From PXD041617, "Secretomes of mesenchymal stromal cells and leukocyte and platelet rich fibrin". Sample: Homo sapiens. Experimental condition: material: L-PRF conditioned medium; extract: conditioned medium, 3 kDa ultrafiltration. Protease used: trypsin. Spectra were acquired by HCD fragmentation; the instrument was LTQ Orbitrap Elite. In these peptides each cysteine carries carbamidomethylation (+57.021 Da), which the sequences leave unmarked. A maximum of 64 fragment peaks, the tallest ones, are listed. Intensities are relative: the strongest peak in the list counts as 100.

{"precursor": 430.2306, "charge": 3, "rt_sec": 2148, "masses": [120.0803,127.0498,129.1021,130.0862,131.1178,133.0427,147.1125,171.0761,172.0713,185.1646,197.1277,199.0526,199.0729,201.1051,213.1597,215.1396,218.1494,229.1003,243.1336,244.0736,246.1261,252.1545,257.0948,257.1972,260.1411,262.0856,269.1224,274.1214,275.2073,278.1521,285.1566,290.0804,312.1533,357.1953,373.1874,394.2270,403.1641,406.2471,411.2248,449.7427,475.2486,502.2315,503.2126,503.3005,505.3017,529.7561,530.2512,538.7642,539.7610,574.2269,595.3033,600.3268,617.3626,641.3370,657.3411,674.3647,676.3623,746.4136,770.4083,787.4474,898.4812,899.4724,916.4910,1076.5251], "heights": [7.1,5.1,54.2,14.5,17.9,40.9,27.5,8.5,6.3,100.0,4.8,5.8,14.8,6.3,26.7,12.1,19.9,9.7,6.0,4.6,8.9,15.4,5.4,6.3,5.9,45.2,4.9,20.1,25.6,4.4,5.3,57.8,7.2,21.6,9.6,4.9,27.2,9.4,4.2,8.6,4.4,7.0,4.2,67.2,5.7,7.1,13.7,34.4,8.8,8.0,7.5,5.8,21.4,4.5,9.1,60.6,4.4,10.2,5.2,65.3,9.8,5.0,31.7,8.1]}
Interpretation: VLCELGNPMKK
Probability: 99%
Next best: -
Modified residues: only the fixed ones
Formula: C55H97N15O16S2
Error: +1.6 ppm
Share of listed intensity explained: 83%
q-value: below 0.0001
Protein's organism: Homo sapiens
Measured neutral mass: 1287.670 Da
Order not shown by the fragments: G6-N7
Annotation:
m/z 129.1021: y1-H2O
m/z 130.0862: y1-NH3
m/z 133.0427: imm C(cam)
m/z 147.1125: y1
m/z 172.0713: internal GN
m/z 185.1646: a2
m/z 201.1051: internal PM-CO
m/z 213.1597: b2
m/z 215.1396: internal EL-CO
m/z 229.1003: internal PM
m/z 243.1336: internal EL
m/z 246.1261: internal LC-CO
m/z 252.1545: y4²⁺
m/z 257.1972: y2-H2O
m/z 260.1411: internal MK
m/z 262.0856: internal CE-CO
m/z 269.1224: internal GNP
m/z 274.1214: internal LC
m/z 275.2073: y2
m/z 285.1566: internal LGN
m/z 290.0804: internal CE
m/z 357.1953: internal PMK
m/z 373.1874: b3
m/z 394.2270: y7²⁺
m/z 403.1641: internal LCE
m/z 406.2471: y3
m/z 449.7427: y8-H2O²⁺
m/z 502.2315: b4
m/z 503.3005: y4
m/z 529.7561: y9-H2O²⁺
m/z 530.2512: y9-NH3²⁺
m/z 538.7642: y9²⁺
m/z 595.3033: y10²⁺
m/z 657.3411: y6-NH3
m/z 674.3647: y6
m/z 787.4474: y7
m/z 898.4812: y8-H2O
m/z 899.4724: y8-NH3
m/z 916.4910: y8
m/z 1076.5251: y9